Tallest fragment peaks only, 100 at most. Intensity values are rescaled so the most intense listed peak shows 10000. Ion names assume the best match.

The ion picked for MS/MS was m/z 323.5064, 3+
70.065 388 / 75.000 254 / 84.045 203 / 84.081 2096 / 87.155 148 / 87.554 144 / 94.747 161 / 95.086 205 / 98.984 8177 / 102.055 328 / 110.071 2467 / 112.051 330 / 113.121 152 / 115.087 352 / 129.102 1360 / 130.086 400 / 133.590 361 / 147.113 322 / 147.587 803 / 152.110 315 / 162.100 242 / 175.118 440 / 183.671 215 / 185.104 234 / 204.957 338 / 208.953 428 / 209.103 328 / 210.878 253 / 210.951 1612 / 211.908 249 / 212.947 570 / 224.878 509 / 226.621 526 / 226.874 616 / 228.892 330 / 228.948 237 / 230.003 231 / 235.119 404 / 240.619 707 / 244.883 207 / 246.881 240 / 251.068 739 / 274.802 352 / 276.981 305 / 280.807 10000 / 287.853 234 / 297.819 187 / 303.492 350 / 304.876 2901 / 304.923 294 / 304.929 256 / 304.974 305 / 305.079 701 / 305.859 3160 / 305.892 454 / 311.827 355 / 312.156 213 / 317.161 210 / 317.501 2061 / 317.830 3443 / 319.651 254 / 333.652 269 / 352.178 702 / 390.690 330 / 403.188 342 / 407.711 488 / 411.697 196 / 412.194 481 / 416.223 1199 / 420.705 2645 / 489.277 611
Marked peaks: 84.05 imm(E-H2O); 84.08 imm(K-NH3); 102.06 imm(E); 110.07 imm(H); 129.10 y1-H2O; 130.09 y1-NH3; 147.11 y1; 147.59 b2(2+); 152.11 y2(2+); 240.62 b4(2+); 317.50 precursor-H2O(3+); 317.83 precursor-NH3(3+); 333.65 b6(2+); 403.19 b7-NH3(2+); 407.71 y7-NH3(2+); 411.70 b7(2+); 416.22 y7(2+); 489.28 y4
Ranking:
1. HRGEGERK (prob. 90%)
Calculated mass: 967.4948 Da | Share of listed intensity explained: 28% | Backbone bonds with an ion: 5 of 7 | From protein: Methyl-CpG-binding protein 2 (MECP2, P51608) | Position in protein: 452-459 | Organism: Homo sapiens | Precursor neutral mass: 967.497 Da

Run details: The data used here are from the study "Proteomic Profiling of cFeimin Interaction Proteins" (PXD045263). The specimen is from Homo sapiens. Digestion: trypsin. Mass spectrometer Orbitrap Fusion, fragmentation HCD.